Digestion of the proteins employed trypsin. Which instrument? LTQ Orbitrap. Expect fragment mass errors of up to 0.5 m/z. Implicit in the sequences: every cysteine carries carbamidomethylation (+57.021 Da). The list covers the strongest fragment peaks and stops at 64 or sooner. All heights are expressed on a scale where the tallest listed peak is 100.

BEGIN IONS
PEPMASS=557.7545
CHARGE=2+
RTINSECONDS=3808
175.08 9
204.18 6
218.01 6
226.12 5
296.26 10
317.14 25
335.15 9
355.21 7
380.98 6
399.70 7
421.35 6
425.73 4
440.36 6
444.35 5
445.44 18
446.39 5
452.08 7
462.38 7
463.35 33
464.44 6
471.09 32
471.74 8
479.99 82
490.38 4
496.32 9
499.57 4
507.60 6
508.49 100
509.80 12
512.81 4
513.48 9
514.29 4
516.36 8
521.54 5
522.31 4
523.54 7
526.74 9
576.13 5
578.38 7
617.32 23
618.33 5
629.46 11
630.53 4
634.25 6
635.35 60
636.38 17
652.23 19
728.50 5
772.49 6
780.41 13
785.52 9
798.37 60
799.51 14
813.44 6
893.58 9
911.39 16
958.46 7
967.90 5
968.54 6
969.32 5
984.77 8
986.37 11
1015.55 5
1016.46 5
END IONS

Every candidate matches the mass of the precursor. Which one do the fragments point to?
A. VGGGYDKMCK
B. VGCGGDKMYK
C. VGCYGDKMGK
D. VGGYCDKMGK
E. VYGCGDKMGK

C, that is, VGCYGDKMGK.

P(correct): 99%
Peak identities: 204.18: y2, 317.14: b3, 335.15: y3, 399.70: y7++, 463.35: y4, 464.44: y4 isotope, 479.99: y8++, 508.49: y9++, 578.38: y5, 617.32: y6-H2O, 634.25: b6-H2O, 635.35: y6, 636.38: y6 isotope, 652.23: b6, 780.41: b7 or y7-H2O, 798.37: y7, 799.51: y7 isotope, 911.39: b8, 958.46: y8, 968.54: b9, 1015.55: y9